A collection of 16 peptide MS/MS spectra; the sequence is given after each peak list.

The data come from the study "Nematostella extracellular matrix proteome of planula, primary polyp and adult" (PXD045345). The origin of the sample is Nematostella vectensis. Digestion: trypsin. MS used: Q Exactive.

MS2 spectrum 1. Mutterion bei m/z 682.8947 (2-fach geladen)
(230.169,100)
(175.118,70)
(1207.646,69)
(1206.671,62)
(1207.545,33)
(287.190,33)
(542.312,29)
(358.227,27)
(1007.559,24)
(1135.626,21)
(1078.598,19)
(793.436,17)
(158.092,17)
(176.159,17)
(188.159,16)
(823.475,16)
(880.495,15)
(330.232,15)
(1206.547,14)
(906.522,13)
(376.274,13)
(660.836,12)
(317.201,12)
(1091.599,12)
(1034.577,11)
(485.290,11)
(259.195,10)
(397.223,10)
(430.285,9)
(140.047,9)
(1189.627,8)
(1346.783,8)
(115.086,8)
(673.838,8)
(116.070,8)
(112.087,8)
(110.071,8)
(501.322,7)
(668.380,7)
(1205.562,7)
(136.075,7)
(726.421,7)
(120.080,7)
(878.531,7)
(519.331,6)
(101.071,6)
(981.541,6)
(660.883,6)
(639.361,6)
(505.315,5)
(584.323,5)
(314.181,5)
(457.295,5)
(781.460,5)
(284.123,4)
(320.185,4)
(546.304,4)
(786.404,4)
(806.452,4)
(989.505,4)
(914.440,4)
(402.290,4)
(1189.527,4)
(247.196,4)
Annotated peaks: imm. Q = 101.071, imm. R-NH3 = 112.087, y1-NH3 = 158.092, y1 = 175.118, intact tag = 230.169, a1 = 259.195, b1 = 287.190, y3-NH3 = 314.181, a3 = 457.295, b3 = 485.290, b4 = 542.312, b5 = 639.361, y7 = 726.421, b7 = 793.436, y8-NH3 = 806.452, y8 = 823.475, a8 = 878.531, y9 = 880.495, b8 = 906.522, y10 = 981.541, b9 = 1034.577, y11 = 1078.598, b10 = 1091.599
Sequence: (+229.16)-GPTGPPGLQGVR (confidence 99%)

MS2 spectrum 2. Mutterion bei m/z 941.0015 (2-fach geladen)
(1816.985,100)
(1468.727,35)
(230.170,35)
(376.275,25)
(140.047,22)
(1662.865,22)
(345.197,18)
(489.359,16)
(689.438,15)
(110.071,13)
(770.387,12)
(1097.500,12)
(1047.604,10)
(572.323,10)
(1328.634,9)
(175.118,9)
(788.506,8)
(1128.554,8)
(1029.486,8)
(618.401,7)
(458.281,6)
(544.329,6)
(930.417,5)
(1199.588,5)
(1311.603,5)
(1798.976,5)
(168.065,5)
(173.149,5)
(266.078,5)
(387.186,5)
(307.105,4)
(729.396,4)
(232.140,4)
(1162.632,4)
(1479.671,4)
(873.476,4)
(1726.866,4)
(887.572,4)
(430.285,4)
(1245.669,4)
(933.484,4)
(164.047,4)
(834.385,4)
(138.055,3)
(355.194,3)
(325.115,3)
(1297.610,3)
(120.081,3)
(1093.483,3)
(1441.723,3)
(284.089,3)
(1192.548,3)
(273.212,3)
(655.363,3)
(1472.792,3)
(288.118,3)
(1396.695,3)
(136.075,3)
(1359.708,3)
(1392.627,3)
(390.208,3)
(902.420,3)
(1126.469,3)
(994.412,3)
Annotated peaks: intact tag = 230.170, b1 = 345.197, y1 = 376.275, a2 = 430.285, b2 = 458.281, y2 = 489.359, a3 = 544.329, b3 = 572.323, y3 = 618.401, b4-CH4SO = 655.363, y4 = 689.438, b5-CH4SO = 770.387, y5 = 788.506, b5 = 834.385, y6 = 887.572, b6-CH4SO = 930.417, b6 = 994.412, b7-CH4SO = 1029.486, y7 = 1047.604, b7 = 1093.483, b8-CH4SO = 1128.554, y8 = 1162.632, b8 = 1192.548, b9-CH4SO = 1199.588, y9-CH4SO = 1245.669, b10-CH4SO = 1328.634, y10-CH4SO = 1359.708, b10 = 1392.627, b11-CH4SO = 1441.723, y11-CH4SO = 1472.792
Sequence: (+229.16)-DLNM(+15.99)DC(+57.02)VVAEIK(+229.16) (confidence 99%)

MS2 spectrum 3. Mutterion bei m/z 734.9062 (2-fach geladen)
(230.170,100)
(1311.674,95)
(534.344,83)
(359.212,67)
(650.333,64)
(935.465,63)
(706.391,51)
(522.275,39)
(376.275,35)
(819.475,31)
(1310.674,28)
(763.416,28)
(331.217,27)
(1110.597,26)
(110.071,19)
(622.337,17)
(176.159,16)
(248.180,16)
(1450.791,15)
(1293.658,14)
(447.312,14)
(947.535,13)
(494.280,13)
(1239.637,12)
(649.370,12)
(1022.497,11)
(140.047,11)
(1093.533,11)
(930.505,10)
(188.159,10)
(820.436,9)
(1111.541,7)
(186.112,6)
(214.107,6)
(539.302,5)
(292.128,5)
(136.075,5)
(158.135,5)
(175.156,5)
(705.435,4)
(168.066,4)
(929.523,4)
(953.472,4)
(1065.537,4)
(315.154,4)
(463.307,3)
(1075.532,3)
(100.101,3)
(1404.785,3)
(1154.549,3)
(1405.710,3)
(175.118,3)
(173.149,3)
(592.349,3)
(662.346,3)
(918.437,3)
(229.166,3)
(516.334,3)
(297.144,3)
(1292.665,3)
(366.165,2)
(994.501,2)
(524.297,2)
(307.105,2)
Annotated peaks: imm. Y = 136.075, intact tag = 230.170, int YQ = 292.128, a1 = 331.217, b1 = 359.212, y1 = 376.275, y2 = 447.312, a2 = 494.280, y3-H2O = 516.334, b2 = 522.275, y3 = 534.344, a3 = 622.337, y4 = 649.370, b3 = 650.333, y5 = 706.391, b4 = 763.416, y6 = 819.475, b5 = 820.436, b6-NH3 = 918.437, y7-H2O = 929.523, y7-NH3 = 930.505, b6 = 935.465, y7 = 947.535, a7 = 994.501, b7 = 1022.497, a8 = 1065.537, b8-H2O = 1075.532, b8 = 1093.533, y8 = 1110.597
Sequence: (+229.16)-EYQLGDSAK(+229.16) (confidence 99%)

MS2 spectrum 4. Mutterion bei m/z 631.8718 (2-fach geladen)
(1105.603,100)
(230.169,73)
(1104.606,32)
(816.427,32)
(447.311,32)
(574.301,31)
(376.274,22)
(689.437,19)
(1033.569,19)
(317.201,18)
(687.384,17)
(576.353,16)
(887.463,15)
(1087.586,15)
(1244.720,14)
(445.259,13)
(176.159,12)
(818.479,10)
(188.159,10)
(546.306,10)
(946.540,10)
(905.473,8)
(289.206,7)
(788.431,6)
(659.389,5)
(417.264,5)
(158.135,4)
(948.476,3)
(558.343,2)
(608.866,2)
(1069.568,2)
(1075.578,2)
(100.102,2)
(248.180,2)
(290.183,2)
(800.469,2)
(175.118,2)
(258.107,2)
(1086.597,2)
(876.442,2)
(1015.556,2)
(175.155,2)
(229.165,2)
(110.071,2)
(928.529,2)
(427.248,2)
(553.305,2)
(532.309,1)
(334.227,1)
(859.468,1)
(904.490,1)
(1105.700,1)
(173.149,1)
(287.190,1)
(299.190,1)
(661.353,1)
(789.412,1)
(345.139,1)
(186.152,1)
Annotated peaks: intact tag = 230.169, int QE = 258.107, a1 = 289.206, b1 = 317.201, y1 = 376.274, a2 = 417.264, b2-H2O = 427.248, b2 = 445.259, y2 = 447.311, a3 = 546.306, y3-H2O = 558.343, b3 = 574.301, y3 = 576.353, a4 = 659.389, b4 = 687.384, y4 = 689.437, a5 = 788.431, y5-H2O = 800.469, b5 = 816.427, y5 = 818.479, a6 = 859.468, b6 = 887.463, y6-H2O = 928.529, y6 = 946.540
Sequence: (+229.16)-SQELEAK(+229.16) (confidence 99%)

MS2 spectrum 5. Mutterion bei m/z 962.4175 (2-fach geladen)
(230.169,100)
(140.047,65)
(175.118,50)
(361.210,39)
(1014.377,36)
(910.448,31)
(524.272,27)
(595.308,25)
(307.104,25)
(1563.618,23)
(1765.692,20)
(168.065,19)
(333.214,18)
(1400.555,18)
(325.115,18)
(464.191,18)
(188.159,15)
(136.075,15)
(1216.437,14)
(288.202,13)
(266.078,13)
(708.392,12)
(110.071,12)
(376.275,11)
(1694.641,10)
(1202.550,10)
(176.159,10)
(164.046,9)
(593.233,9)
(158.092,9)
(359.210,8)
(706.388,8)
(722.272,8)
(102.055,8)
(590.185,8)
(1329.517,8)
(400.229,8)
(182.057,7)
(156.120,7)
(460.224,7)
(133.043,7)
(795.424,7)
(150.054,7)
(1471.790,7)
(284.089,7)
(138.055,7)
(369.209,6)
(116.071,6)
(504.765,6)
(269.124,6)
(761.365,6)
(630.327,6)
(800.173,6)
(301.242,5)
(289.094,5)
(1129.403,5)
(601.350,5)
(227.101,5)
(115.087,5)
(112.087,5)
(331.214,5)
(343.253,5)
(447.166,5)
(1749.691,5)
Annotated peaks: imm. E = 102.055, imm. R-NH3 = 112.087, imm. C(cam) = 133.043, imm. Y = 136.075, y1-NH3 = 158.092, y1 = 175.118, intact tag = 230.169, a1 = 333.214, b1 = 361.210, y3-NH3 = 447.166, y3 = 464.191, b2 = 524.272, y4 = 593.233, b3 = 595.308, b4 = 708.392, y5 = 722.272, b5 = 795.424, b6 = 910.448, y7 = 1014.377, y8 = 1129.403, b8 = 1202.550, y9 = 1216.437, y10 = 1329.517, y11 = 1400.555, y12 = 1563.618, b12 = 1749.691
Sequence: (+229.16)-MYALSDYEEEC(+57.02)ER (confidence 99%)

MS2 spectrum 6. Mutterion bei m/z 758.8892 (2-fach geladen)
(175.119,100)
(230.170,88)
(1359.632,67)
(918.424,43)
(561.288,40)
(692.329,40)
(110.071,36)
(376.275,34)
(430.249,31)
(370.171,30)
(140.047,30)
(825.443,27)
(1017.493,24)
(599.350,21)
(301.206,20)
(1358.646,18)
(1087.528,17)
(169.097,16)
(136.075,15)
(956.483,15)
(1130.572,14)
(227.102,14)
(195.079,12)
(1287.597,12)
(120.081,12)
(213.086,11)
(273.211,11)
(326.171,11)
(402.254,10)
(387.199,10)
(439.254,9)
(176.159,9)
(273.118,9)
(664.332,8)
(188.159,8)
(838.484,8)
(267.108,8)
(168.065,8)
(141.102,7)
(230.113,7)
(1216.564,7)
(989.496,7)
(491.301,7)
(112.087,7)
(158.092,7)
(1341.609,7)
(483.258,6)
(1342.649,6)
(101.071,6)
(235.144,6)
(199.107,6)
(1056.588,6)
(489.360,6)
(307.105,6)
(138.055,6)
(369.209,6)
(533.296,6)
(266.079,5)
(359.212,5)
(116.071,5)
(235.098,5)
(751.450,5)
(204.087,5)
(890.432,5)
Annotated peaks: imm. R-NH3 = 112.087, y1-NH3 = 158.092, y1 = 175.119, int PE-CO = 199.107, int PD = 213.086, int PE = 227.102, intact tag = 230.170, y2-NH3 = 273.118, a1 = 273.211, b1 = 301.206, int PEV = 326.171, y3-NH3 = 370.171, y3 = 387.199, a2 = 402.254, b2 = 430.249, int PEVL = 439.254, y4-NH3 = 483.258, a3 = 533.296, b3 = 561.288, y5 = 599.350, a4 = 664.332, b4 = 692.329, y7 = 825.443, a6 = 890.432, b6 = 918.424, y8 = 956.483, a7 = 989.496, b7 = 1017.493, y9 = 1087.528, b8 = 1130.572, y10 = 1216.564, b10 = 1342.649
Sequence: (+229.16)-AEMMPEVLPDR (confidence 99%)

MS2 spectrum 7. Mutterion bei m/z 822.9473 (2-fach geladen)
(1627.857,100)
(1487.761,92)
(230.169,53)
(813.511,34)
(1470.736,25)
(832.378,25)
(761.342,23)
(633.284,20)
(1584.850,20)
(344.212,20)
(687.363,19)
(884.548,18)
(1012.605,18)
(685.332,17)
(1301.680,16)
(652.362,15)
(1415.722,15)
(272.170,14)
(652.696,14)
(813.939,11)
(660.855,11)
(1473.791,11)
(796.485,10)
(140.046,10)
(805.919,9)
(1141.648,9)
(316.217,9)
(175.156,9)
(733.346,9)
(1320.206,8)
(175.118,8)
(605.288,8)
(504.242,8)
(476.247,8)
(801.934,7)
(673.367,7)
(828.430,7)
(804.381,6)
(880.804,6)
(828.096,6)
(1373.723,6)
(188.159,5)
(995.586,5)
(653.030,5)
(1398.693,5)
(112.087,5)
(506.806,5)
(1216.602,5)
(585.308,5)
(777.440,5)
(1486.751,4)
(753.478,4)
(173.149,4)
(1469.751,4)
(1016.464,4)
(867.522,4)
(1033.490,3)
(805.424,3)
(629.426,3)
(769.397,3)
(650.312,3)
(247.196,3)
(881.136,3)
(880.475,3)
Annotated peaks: imm. R-NH3 = 112.087, y1 = 175.118, intact tag = 230.169, y2 = 272.170, a1 = 316.217, b1 = 344.212, a2 = 476.247, b2 = 504.242, y7²⁺ = 506.806, a3 = 605.288, y3 = 629.426, b3 = 633.284, b8²⁺ = 687.363, a4 = 733.346, b4 = 761.342, y5-NH3 = 796.485, a5 = 804.381, y5 = 813.511, precursor-H2O²⁺ = 813.939, b5 = 832.378, y6-NH3 = 867.522, y6 = 884.548, y7-NH3 = 995.586, y7 = 1012.605, b7 = 1016.464, y8 = 1141.648, y9 = 1301.680, b8 = 1373.723
Sequence: (+229.16)-NC(+57.02)EQAPSK(+229.16)PR (confidence 99%)

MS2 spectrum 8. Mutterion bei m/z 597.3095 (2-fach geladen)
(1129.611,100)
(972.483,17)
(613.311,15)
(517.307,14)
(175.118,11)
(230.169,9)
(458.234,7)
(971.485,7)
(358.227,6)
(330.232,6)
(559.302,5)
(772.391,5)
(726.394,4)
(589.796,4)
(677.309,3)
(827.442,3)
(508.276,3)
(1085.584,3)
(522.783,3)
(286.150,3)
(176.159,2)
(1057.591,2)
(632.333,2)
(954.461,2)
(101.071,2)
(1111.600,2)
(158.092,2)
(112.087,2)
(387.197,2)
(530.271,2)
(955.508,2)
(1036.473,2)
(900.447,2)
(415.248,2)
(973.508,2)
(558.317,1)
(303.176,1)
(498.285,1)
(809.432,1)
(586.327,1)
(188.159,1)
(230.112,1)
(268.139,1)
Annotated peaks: imm. Q = 101.071, imm. R-NH3 = 112.087, y1-NH3 = 158.092, y1 = 175.118, intact tag = 230.169, y2-NH3 = 286.150, y2 = 303.176, a1 = 330.232, b1 = 358.227, y3-NH3 = 387.197, b2 = 415.248, b3-CH4SO = 498.285, y4 = 517.307, b4-CH4SO = 613.311, y5 = 632.333, b4 = 677.309, b5-CH4SO = 726.394, y7-CH4SO = 772.391, b6-CH4SO = 827.442
Sequence: (+229.16)-QGM(+15.99)DLTQR (confidence 99%)

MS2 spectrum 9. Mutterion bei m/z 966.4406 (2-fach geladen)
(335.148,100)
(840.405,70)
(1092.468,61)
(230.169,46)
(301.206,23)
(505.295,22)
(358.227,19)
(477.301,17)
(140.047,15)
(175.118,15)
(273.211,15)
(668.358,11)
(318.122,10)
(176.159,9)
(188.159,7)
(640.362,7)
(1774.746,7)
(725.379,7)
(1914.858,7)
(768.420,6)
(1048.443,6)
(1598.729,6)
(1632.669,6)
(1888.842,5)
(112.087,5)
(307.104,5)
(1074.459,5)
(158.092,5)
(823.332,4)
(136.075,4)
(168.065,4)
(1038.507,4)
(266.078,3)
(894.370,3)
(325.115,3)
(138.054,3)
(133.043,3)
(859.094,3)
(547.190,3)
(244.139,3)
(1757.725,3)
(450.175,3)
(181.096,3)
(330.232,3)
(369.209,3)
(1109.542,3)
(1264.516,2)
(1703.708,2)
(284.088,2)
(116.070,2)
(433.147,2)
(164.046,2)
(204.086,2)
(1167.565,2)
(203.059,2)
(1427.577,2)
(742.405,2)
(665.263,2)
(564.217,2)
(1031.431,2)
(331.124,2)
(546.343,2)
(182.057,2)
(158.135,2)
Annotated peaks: imm. R-NH3 = 112.087, imm. C(cam) = 133.043, imm. Y = 136.075, y1-NH3 = 158.092, y1 = 175.118, intact tag = 230.169, a1 = 273.211, b1 = 301.206, y2-NH3 = 318.122, a2 = 330.232, int TND = 331.124, y2 = 335.148, b2 = 358.227, y3-NH3 = 433.147, y3 = 450.175, a3 = 477.301, b3 = 505.295, y4-NH3 = 547.190, y4 = 564.217, a4 = 640.362, y5 = 665.263, b4 = 668.358, b5 = 725.379, y7 = 823.332, b6 = 840.405, y8 = 894.370, b8 = 1038.507, y10-H2O = 1074.459, y10 = 1092.468, b9 = 1109.542, y12 = 1264.516, y13 = 1427.577
Sequence: (+229.16)-AGFYGDPTAGTTNDC(+57.02)R (confidence 99%)

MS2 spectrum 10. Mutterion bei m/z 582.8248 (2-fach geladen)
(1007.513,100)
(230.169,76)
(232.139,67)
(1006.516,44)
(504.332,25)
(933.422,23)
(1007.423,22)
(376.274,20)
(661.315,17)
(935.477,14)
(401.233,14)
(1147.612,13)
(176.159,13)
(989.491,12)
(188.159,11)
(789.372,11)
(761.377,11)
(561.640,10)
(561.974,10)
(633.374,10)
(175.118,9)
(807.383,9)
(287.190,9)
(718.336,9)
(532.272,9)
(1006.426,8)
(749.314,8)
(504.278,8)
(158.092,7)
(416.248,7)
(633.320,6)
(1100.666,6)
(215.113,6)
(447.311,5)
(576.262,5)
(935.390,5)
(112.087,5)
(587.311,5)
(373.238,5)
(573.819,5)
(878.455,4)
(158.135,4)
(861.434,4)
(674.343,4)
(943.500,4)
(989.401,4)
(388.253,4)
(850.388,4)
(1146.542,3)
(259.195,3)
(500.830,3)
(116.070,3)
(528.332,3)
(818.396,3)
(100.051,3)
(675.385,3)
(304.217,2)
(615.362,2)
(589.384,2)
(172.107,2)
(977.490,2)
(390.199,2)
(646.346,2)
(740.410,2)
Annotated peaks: intact tag = 230.169, a1 = 259.195, b1 = 287.190, a2 = 373.238, y1 = 376.274, b2 = 401.233, y2 = 447.311, a3 = 504.278, y3 = 504.332, b3 = 532.272, precursor-H2O²⁺ = 573.819, y4-H2O = 615.362, a4 = 633.320, y4 = 633.374, b4 = 661.315, b5 = 718.336, a6 = 761.377, b6 = 789.372, y6-NH3 = 861.434, y6 = 878.455
Sequence: (+229.16)-GNMEGAK(+229.16) (confidence 99%)

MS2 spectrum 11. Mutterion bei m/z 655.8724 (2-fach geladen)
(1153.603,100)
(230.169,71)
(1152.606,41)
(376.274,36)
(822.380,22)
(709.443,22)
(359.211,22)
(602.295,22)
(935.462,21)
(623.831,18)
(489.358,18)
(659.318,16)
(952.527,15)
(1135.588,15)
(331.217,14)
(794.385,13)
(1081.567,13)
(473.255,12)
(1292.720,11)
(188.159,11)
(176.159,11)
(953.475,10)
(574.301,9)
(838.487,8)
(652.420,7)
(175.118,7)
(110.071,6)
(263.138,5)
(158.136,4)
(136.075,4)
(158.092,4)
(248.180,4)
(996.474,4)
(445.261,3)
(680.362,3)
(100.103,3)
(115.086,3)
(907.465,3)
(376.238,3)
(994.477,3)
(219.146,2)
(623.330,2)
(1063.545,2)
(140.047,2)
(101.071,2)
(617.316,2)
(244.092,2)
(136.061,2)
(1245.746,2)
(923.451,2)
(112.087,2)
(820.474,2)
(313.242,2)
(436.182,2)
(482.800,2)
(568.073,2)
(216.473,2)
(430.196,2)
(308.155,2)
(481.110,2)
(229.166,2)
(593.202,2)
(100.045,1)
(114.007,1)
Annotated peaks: imm. Y = 136.075, intact tag = 230.169, a1 = 331.217, b1 = 359.211, y1 = 376.274, a2 = 445.261, b2 = 473.255, y2 = 489.358, a3 = 574.301, b3 = 602.295, y3 = 652.420, b4 = 659.318, y4 = 709.443, a5 = 794.385, y5-H2O = 820.474, b5 = 822.380, y5 = 838.487, a6 = 907.465, b6 = 935.462, y6 = 952.527
Sequence: (+229.16)-ENEGYLK(+229.16) (confidence 99%)

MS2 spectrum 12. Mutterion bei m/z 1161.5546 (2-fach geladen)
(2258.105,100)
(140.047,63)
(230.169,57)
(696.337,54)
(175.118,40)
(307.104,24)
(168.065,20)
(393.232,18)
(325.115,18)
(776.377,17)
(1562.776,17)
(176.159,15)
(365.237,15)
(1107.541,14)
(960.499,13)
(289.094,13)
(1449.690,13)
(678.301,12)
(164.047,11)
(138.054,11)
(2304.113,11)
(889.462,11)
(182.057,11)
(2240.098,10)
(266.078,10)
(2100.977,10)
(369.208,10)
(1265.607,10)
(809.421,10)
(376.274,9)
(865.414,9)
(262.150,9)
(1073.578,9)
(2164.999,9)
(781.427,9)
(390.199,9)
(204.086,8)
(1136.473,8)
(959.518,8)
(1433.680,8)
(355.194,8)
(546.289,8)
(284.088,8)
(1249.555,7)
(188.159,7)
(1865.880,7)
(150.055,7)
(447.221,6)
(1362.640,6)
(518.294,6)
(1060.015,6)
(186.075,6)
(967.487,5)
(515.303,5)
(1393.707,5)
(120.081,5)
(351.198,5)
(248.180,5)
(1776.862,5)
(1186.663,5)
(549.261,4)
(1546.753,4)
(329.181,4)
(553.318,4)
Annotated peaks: imm. F = 120.081, y1 = 175.118, intact tag = 230.169, a1 = 365.237, b1 = 393.232, a3 = 553.318, b4 = 696.337, a5 = 781.427, b5 = 809.421, y7 = 865.414, b7 = 967.487, y9 = 1107.541, b11-CH4SO = 1393.707, y13-CH4SO = 1449.690, y14-CH4SO = 1562.776, y17-CH4SO = 1865.880
Sequence: (+229.16)-YSTDIGTM(+15.99)TLESVQFNDR (confidence 90%)

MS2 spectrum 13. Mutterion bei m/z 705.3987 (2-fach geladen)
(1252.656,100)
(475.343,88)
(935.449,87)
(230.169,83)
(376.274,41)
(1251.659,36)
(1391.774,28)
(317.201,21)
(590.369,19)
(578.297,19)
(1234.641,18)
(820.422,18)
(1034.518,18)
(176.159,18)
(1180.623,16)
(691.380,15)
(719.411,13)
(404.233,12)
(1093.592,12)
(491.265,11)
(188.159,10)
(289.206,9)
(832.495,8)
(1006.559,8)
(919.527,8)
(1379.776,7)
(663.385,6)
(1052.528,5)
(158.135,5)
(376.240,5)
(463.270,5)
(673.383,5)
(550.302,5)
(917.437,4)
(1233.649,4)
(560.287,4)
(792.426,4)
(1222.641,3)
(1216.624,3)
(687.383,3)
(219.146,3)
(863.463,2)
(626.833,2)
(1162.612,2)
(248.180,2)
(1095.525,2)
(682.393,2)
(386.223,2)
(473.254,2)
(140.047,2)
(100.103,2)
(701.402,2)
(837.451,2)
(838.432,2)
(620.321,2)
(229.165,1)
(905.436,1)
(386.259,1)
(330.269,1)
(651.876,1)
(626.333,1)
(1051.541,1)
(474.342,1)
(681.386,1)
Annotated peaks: intact tag = 230.169, a1 = 289.206, b1 = 317.201, a2 = 376.240, y1 = 376.274, b2-H2O = 386.223, b2 = 404.233, a3 = 463.270, b3-H2O = 473.254, y2 = 475.343, b3 = 491.265, a4 = 550.302, b4-H2O = 560.287, b4 = 578.297, y3 = 590.369, a5 = 663.385, b5 = 691.380, y4-H2O = 701.402, y4 = 719.411, a6 = 792.426, b6 = 820.422, y5 = 832.495, b7-H2O = 917.437, y6 = 919.527, b7 = 935.449, y7 = 1006.559, b8 = 1034.518, y8 = 1093.592
Sequence: (+229.16)-SSSSLEDVK(+229.16) (confidence 99%)

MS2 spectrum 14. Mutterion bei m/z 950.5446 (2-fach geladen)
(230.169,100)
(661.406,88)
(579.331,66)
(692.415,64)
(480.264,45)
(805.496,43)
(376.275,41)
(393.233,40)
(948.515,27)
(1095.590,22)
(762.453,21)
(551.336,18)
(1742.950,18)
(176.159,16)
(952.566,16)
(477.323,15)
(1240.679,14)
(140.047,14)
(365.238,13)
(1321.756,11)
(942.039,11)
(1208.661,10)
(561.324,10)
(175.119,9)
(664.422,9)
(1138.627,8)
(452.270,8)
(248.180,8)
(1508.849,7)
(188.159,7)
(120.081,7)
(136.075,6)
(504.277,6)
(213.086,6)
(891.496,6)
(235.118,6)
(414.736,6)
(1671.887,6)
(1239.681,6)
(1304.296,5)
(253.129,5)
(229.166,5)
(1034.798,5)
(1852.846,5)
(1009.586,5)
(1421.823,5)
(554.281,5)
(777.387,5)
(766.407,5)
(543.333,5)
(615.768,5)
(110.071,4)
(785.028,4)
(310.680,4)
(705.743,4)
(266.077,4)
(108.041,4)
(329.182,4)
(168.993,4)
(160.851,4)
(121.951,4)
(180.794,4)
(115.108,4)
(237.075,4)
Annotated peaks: imm. F = 120.081, imm. Y = 136.075, intact tag = 230.169, a1 = 365.238, y1 = 376.275, b1 = 393.233, a2 = 452.270, y2 = 477.323, b2 = 480.264, a3 = 551.336, b3-H2O = 561.324, b3 = 579.331, y4 = 661.406, a4 = 664.422, b4 = 692.415, y5 = 762.453, b5 = 805.496, y6 = 891.496, y7 = 948.515, b6 = 952.566, b7 = 1009.586, y8 = 1095.590, b8 = 1138.627, y9 = 1208.661, b9 = 1239.681, y10 = 1321.756
Sequence: (+229.16)-YSVILFGETPSTK(+229.16) (confidence 99%)

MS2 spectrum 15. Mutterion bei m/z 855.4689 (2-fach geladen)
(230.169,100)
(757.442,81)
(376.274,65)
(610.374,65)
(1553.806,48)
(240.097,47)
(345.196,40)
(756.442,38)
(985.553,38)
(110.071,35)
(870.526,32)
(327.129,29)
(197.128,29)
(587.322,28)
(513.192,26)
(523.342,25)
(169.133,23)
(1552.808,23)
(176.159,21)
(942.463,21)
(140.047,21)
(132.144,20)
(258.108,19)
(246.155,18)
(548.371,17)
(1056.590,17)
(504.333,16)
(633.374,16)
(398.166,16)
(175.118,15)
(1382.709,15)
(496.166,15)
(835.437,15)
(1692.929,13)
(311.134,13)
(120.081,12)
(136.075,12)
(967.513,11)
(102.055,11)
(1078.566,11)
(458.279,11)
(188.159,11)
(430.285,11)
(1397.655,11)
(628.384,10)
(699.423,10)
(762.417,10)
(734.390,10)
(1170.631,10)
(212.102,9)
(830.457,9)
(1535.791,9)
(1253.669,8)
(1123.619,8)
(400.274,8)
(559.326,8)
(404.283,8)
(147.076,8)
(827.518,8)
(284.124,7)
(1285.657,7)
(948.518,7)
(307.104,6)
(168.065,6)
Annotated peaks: imm. E = 102.055, imm. F = 120.081, intact tag = 230.169, b1 = 345.196, y1 = 376.274, a2 = 430.285, b2 = 458.279, y2 = 504.333, a3 = 559.326, b3 = 587.322, y3 = 633.374, b4 = 734.390, y4 = 762.417, b5 = 835.437, b6 = 948.518, y7 = 1123.619
Sequence: (+229.16)-DLEFTLEEQK(+229.16) (confidence 99%)

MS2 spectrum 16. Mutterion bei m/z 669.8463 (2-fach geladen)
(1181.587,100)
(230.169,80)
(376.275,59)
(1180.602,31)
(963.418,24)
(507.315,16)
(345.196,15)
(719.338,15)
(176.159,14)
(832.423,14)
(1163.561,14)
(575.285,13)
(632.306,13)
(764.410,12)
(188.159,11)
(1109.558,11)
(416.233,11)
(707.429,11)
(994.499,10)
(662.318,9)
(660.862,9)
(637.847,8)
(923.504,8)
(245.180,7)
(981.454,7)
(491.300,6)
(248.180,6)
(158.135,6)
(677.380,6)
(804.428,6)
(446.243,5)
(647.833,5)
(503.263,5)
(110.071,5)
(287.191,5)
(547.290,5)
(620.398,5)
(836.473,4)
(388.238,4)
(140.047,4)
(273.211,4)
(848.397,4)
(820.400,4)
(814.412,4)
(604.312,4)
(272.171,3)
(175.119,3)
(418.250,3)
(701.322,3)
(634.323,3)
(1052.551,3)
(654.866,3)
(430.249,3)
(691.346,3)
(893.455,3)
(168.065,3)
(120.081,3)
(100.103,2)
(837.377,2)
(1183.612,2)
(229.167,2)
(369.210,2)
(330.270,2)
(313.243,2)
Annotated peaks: intact tag = 230.169, b1 = 345.196, y1 = 376.275, a2 = 418.250, b2 = 446.243, y2 = 491.300, a3 = 547.290, b3 = 575.285, a4 = 634.323, b4 = 662.318, y3 = 677.380, y4 = 764.410, a5 = 820.400, b5 = 848.397, y5 = 893.455, b6 = 963.418, y6 = 994.499
Sequence: (+229.16)-DTESWDK(+229.16) (confidence 90%)